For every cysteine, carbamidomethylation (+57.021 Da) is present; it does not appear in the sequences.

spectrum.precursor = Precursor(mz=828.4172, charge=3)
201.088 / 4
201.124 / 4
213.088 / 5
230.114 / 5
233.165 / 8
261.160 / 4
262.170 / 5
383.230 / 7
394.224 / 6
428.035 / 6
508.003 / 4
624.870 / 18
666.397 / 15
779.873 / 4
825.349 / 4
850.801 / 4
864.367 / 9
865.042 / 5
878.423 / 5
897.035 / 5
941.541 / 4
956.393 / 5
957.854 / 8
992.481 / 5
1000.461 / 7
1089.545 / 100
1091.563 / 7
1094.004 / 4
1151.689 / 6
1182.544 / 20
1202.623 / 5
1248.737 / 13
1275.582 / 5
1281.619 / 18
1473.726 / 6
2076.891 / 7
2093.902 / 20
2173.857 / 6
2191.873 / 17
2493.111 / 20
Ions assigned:
  992.481 y8
  1089.545 y9
  1182.544 b10
  1202.623 y10
  1281.619 b11
  1473.726 b13-H2O
What it could be:
1. IIDK(+4)EGDDYEVIPNSNFYVSR(+6)	60%

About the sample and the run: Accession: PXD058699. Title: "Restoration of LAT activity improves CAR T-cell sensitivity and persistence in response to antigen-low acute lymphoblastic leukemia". Derived from Homo sapiens. Proteins were subjected to digestion with trypsin. Data were collected on Q Exactive HF-X. Note that fragments of known charge are reported as if singly charged.